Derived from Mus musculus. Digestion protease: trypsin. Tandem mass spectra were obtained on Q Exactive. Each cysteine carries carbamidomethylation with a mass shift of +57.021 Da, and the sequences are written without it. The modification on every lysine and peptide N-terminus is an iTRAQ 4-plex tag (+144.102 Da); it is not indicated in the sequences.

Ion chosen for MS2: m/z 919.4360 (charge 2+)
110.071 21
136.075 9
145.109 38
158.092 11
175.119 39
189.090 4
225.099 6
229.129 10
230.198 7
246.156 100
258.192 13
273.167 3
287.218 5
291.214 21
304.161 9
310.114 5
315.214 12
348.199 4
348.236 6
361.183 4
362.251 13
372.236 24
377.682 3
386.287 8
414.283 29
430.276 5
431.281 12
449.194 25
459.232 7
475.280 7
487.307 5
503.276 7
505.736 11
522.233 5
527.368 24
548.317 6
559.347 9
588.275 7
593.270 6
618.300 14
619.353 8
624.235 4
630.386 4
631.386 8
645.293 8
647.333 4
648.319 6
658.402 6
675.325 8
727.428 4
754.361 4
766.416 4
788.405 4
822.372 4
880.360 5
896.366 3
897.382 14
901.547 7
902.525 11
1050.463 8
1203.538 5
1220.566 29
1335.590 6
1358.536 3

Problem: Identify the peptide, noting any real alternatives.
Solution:
- INMN(+0.98)GINNSSGMVDAR | 99%

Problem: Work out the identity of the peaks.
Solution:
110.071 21 ?
136.075 9 ?
145.109 38 tag ion
158.092 11 y1-NH3
175.119 39 y1
189.090 4 ?
225.099 6 ?
229.129 10 y2-NH3
230.198 7 a1
246.156 100 y2
258.192 13 b1
273.167 3 ?
287.218 5 ?
291.214 21 ?
304.161 9 ?
310.114 5 ?
315.214 12 ?
348.199 4 ?
348.236 6 ?
361.183 4 y3
362.251 13 ?
372.236 24 b2
377.682 3 ?
386.287 8 ?
414.283 29 ?
430.276 5 ?
431.281 12 ?
449.194 25 ?
459.232 7 ?
475.280 7 a3
487.307 5 ?
503.276 7 b3
505.736 11 ?
522.233 5 ?
527.368 24 ?
548.317 6 ?
559.347 9 ?
588.275 7 ?
593.270 6 ?
618.300 14 b4
619.353 8 ?
624.235 4 ?
630.386 4 ?
631.386 8 ?
645.293 8 ?
647.333 4 a5
648.319 6 y6
658.402 6 ?
675.325 8 b5
727.428 4 ?
754.361 4 ?
766.416 4 ?
788.405 4 b6
822.372 4 y8
880.360 5 ?
896.366 3 ?
897.382 14 ?
901.547 7 ?
902.525 11 ?
1050.463 8 y10
1203.538 5 y12-NH3
1220.566 29 y12
1335.590 6 y13
1358.536 3 ?

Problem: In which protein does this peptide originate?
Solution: Ubiquitin-conjugating enzyme E2 variant 2 (Ube2v2, Q9D2M8), residues 86 to 101.

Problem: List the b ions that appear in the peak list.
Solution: b1, b2, b3, b4, b5 and b6.

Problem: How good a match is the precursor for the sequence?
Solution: Calculated m/z 919.4363 implies an error of -0.3 ppm.